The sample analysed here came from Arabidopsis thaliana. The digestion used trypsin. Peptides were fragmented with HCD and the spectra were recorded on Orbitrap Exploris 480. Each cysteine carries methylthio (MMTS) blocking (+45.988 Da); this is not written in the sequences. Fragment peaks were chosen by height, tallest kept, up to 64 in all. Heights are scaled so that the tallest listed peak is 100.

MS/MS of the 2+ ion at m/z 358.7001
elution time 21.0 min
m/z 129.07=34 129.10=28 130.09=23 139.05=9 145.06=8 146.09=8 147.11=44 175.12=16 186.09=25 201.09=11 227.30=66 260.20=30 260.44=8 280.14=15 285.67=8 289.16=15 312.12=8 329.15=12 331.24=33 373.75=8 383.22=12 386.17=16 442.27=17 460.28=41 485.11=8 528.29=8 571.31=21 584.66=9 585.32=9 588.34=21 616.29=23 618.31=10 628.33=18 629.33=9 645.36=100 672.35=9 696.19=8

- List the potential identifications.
  AGQEALK
Confidence: almost certain, 99%

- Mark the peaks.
  b2 at 129.07; y1-H2O at 129.10; y1-NH3 at 130.09; y1 at 147.11; internal GQ at 186.09; internal EA at 201.09; y2 at 260.20; y5-H2O^2 at 285.67; internal QEA at 329.15; y3 at 331.24; b4 at 386.17; y4-H2O at 442.27; y4 at 460.28; y5-NH3 at 571.31; y5 at 588.34; y6-NH3 at 628.33; y6 at 645.36

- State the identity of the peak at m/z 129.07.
  The peak at m/z 129.07 is b2: the first 2 residues (AG), charge 1+.